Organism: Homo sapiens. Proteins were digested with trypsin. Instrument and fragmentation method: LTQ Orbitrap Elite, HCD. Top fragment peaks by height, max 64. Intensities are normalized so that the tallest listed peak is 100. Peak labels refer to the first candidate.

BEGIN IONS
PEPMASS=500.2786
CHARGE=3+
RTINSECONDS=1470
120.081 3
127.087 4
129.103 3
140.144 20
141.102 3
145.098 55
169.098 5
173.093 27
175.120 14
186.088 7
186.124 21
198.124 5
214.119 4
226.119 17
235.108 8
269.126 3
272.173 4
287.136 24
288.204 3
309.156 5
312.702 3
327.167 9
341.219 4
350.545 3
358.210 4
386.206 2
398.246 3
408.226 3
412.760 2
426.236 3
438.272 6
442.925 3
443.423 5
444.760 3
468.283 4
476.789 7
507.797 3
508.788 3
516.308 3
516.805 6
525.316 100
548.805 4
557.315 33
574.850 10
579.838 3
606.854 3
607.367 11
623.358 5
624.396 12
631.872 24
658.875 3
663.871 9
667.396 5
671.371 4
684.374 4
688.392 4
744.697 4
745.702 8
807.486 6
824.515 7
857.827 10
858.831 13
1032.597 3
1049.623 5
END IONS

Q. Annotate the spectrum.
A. {"y(1) +R": 175.12, "y(2) +L": 288.20, "y(5) +PM[Oxidation]R": 688.39, "y(7)(2+) +TV": 444.76, "y(8)(2+) +Q": 508.79, "y(9)(2+) +P": 557.32, "y(10)(2+) +V": 606.85, "y(11)(2+) +N": 663.87, "b(2) +TA": 173.09, "b(3) +N": 287.14, "b(4) +V": 386.21, "y(5)-64": 624.40, "y(5)-17": 671.37, "y(7)-64": 824.52, "y(7)-64(2+)": 412.76, "y(8)-64(2+)": 476.79, "y(9)-64": 1049.62, "y(9)-64(2+)": 525.32, "y(9)-17(2+)": 548.81, "y(10)-64(2+)": 574.85, "y(11)-64(2+)": 631.87, "b(3)-18": 269.13, "a(2)": 145.10, "a(4)": 358.21, "internal-PQT-18": 309.16, "internal-PQT": 327.17, "internal-VPQT": 426.24}

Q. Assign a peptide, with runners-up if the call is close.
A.
1. TANVPQTVPM[Oxidation]RLR (99%)

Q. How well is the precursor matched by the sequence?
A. Taking 500.2768 as the calculated m/z, the error equals +3.6 ppm.

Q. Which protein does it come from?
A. Transcriptional coactivator YAP1 (YAP1, P46937), residues 77 to 89.

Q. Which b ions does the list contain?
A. b2, b3 and b4.